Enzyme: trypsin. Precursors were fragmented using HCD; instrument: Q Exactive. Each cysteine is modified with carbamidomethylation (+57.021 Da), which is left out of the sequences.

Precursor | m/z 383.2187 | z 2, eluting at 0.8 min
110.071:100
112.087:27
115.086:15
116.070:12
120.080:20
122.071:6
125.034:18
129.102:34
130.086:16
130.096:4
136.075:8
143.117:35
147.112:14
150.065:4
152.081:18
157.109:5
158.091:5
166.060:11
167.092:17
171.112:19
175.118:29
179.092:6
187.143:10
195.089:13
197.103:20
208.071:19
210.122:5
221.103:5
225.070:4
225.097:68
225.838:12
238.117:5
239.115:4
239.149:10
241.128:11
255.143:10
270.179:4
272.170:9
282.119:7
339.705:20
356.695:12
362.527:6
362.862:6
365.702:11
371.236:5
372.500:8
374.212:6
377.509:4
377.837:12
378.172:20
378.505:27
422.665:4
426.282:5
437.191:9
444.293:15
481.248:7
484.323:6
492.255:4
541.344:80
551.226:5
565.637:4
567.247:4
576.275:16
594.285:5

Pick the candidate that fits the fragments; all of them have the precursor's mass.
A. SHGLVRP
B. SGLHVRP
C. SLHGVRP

A: SHGLVRP.

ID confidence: 99%
Explained peaks:
  110.07 imm(H)
  112.09 imm(R-NH3)
  116.07 y1
  197.10 a2
  225.10 b2
  255.14 y2-NH3
  270.18 int. GLV
  272.17 y2
  282.12 b3
  339.71 y6^2
  371.24 y3
  374.21 precursor-H2O^2
  426.28 int. GLVR
  484.32 y4
  541.34 y5